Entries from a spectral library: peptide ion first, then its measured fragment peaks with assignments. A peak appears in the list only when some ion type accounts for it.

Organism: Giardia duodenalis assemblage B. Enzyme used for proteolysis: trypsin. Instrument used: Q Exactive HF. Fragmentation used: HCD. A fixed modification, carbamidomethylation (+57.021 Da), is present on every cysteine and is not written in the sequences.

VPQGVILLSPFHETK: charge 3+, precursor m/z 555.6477
120.08 366 F immonium
129.10 283 y1-18
130.09 96 y1-17
147.11 185 y1
169.13 268 a2
173.13 951 internal-LS-28
197.13 163 b2
201.12 628 internal-LS
226.12 271 internal-PQ
248.16 251 y2
270.18 146 internal-GVI
283.14 144 internal-PQG
354.21 190 a4
379.70 465 y6^2
382.21 533 b4
383.26 100 internal-GVIL
423.21 193 y7^2
453.28 117 a5
481.28 166 b5
495.29 394 internal-PQGVI
511.23 168 internal-PFHE
514.26 427 y4
594.36 405 b6
608.38 521 internal-PQGVIL
612.28 103 internal-PFHET
661.33 222 y5
707.44 463 b7
758.38 999 y6
827.40 119 y7-18
845.42 861 y7
958.50 317 y8
1071.58 160 y9
Confidence: 90%

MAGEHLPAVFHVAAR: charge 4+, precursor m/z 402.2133
120.08 999 F immonium
175.09 96 a2
175.12 368 y1
268.17 127 internal-PAV
277.16 184 y5^2
317.19 320 y3
324.13 187 internal-GEH
350.70 288 y6^2
395.17 87 internal-AGEH
400.23 91 y7^2
416.26 587 y4
435.75 88 y8^2
484.28 245 y9^2
498.21 98 a5
526.21 86 b5
553.32 412 y5
700.39 392 y6
799.45 108 y7
870.50 152 y8
Confidence: 99%

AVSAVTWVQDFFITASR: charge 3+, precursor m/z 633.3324
143.12 845 a2
158.09 66 y1-17
159.09 225 W immonium
171.11 392 b2
175.12 246 y1
183.11 65 internal-VT-18
200.14 69 internal-VQ-28
201.12 120 internal-VT
215.14 85 internal-IT
228.14 97 internal-VQ
240.13 142 b3-18
244.09 157 internal-QD
245.13 56 y2-17
258.15 181 b3
260.14 121 internal-TW-28
262.15 122 y2
288.13 297 internal-TW
311.17 236 b4-18
329.18 238 b4
333.19 220 y3
343.16 105 internal-VQD
387.20 56 internal-VTW
428.25 117 b5
434.24 999 y4
511.29 63 b6-18
533.77 75 y9-18^2
547.32 834 y5
694.39 784 y6
697.36 148 b7-18
796.44 65 b8-18
841.45 381 y7
956.48 512 y8
1067.52 84 y9-17
1084.54 494 y9
1183.61 255 y10
Confidence: 99%

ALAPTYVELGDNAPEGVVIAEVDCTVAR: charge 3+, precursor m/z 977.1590
201.09 56 internal-AE
213.16 70 internal-VI
227.10 189 internal-PE
246.16 179 y2
256.17 121 b3
284.12 438 internal-PEG
314.17 53 internal-IAE
344.16 41 internal-PTY-18
345.22 75 y3
362.17 45 internal-PTY
383.19 194 internal-PEGV
446.27 85 y4
454.27 62 b5
461.24 68 internal-PTYV
482.26 144 internal-PEGVV
595.35 43 internal-PEGVVI
599.32 62 b6-18
606.30 307 y5
617.33 128 b6
698.39 46 b7-18
716.40 183 b7
721.33 484 y6
807.91 38 y15^2
820.40 415 y7
845.44 147 b8
931.43 53 y8-18
949.44 686 y8
958.52 115 b9
1002.46 32 y9-18
1020.48 999 y9
1115.54 32 y10-18
1133.56 717 y10
1232.63 439 y11
1244.62 70 b12
1297.65 68 b13-18
1298.62 65 b13-17
1315.65 350 b13
1388.73 69 y13
1598.76 95 b16
1614.82 145 y15
Confidence: 99%